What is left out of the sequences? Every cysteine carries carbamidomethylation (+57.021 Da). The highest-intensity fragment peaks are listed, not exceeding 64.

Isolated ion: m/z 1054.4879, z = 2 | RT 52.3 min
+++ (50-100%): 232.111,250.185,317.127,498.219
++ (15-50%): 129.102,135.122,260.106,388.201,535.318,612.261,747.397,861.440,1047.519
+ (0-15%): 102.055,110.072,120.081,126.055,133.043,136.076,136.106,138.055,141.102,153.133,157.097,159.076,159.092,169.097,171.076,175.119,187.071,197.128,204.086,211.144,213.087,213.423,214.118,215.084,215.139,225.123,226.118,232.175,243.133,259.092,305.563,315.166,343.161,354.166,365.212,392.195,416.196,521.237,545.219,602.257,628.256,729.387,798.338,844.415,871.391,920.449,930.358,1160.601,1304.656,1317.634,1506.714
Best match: CVGVGESDGSIWNPDGIDPK[Label:13C(6)]
Probability correct: 0.99
Mods: a heavy SILAC label on K20
Formula: C83[13C]6H136N24O33S
Bond coverage: 13 of 19
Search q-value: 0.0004
Protein: Glutamate dehydrogenase 1, mitochondrial (Glud1, P26443)
Organism: Mus musculus
Measured neutral mass: 2106.961 Da
Interpreted peaks:
mz,ion
153.133,y1
250.185,y2
365.212,y3
535.318,y5
747.397,y7
861.440,y8
1047.519,y9
1160.601,y10
1304.656,y12
1506.714,y14
260.106,b2
317.127,b3
416.196,b4
602.257,b6
135.122,y1-H2O
136.106,y1-NH3
232.175,y2-H2O
729.387,y7-H2O
844.415,y8-NH3
930.358,b10-H2O
133.043,a1
232.111,a2
388.201,a4
129.102,internal VG-CO
157.097,internal VG
159.076,internal GE-CO
187.071,internal GE
213.087,internal PD
214.118,internal GVG
343.161,internal GVGE
498.219,internal PDGID
102.055,immonium E
159.092,immonium W

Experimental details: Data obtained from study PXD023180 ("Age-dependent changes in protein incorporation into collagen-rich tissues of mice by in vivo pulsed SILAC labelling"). The specimen is from Mus musculus. Experimental condition: treatment: pulsed SILAC heavy lysine diet. Proteolysis was carried out with trypsin. The technique used to fragment the peptides was HCD.